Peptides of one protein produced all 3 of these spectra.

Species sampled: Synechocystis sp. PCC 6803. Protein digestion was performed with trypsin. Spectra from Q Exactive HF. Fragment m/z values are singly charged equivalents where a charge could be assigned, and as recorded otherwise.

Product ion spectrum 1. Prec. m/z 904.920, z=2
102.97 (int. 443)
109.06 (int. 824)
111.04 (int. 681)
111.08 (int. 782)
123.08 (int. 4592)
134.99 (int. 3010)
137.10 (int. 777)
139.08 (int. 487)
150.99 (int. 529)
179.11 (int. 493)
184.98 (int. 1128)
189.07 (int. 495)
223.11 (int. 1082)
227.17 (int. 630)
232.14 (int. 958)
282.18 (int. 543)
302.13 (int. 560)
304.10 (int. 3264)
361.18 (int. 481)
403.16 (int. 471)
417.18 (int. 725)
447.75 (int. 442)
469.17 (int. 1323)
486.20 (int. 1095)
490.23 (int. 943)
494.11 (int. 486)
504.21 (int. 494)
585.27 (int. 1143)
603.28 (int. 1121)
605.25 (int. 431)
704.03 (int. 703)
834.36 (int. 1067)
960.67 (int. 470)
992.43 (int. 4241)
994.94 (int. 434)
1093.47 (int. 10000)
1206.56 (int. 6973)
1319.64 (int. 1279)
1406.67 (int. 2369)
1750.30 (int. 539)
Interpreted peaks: 232.14 y2; 361.18 y3; 490.23 y4; 605.25 y5; 834.36 y7; 992.43 y9; 1093.47 y10; 1206.56 y11; 1319.64 y12; 1406.67 y13; 189.07 b2; 304.10 b3; 403.16 b4; 603.28 b6; 585.27 b6-H2O; 227.17 int. II; 302.13 int. DVS
Candidate: GMDVSIITSAQTDEEGR
Probability: 99%

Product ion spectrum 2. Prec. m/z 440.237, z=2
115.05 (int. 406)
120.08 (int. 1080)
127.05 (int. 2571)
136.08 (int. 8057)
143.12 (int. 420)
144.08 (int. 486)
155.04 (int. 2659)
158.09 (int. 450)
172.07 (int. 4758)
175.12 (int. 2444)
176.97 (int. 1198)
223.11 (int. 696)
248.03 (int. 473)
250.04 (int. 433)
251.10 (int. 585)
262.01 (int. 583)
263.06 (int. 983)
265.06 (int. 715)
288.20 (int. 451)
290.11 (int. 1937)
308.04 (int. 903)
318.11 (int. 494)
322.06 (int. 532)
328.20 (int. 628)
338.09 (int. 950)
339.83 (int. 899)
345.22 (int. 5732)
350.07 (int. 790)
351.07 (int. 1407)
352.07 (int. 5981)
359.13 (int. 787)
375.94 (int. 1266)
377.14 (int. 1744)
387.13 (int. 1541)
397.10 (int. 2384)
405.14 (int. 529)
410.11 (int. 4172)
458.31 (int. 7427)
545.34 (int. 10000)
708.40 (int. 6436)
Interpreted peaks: 175.12 y1; 288.20 y2; 345.22 y3; 458.31 y4; 545.34 y5; 708.40 y6; 172.07 b2; 158.09 y1-NH3; 328.20 y3-NH3; 155.04 b2-NH3; 318.11 b3-NH3; 405.14 b4-NH3; 144.08 a2; 223.11 int. YS-CO; 251.10 int. YS; 136.08 Y immonium
Candidate: GNYSLGIR
Probability: 99%

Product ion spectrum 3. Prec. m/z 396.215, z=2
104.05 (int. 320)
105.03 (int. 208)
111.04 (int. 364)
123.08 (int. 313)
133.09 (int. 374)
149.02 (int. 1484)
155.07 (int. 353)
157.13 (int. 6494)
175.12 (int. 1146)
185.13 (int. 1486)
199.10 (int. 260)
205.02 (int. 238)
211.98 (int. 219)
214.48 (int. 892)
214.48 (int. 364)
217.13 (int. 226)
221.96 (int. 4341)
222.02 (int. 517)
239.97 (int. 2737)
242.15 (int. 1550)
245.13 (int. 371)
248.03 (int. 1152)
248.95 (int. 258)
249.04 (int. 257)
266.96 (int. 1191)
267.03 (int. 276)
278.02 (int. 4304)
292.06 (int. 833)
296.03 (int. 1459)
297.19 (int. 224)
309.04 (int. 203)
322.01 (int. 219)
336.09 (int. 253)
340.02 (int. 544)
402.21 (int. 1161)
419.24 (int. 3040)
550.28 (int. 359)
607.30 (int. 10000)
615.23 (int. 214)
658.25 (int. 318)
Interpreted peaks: 175.12 y1; 419.24 y3; 550.28 y4; 607.30 y5; 185.13 b2; 242.15 b3; 402.21 y3-NH3; 157.13 a2; 217.13 int. PF-CO; 245.13 int. PF; 104.05 M immonium
Candidate: ALGMPFR
Probability: 90%

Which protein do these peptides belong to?
Large ribosomal subunit protein uL5 (rplE, P73308).

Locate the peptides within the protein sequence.
GNYSLGIR (127-134), GMDVSIITSAQTDEEGR (152-168), ALGMPFR (173-179).

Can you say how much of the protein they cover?
The sequence coverage is 32 of 180 residues, equal to 18%.